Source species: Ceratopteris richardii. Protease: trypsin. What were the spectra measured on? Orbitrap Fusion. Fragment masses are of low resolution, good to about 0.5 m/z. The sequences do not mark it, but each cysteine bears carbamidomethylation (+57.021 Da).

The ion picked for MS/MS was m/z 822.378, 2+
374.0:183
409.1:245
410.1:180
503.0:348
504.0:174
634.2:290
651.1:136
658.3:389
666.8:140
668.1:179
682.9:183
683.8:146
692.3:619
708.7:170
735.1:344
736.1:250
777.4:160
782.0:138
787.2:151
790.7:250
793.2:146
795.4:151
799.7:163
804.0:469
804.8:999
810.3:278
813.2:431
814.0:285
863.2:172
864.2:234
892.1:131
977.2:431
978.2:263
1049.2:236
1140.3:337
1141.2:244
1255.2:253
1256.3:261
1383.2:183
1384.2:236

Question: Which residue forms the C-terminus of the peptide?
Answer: Arginine, symbol R.

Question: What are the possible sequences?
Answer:
* FLGADYNQTMEAQR - 0.99

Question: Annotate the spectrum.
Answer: {"y3": 374.0, "y4": 503.0, "b5": 504.0, "y5": 634.2, "y12²⁺": 692.3, "y6": 735.1, "precursor-H2O²⁺": 813.2, "y7": 863.2, "b8-NH3": 892.1, "y8": 977.2, "y8 M+1": 978.2, "y9": 1140.3, "y9 M+1": 1141.2, "y10": 1255.2}

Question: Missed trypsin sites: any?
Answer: No.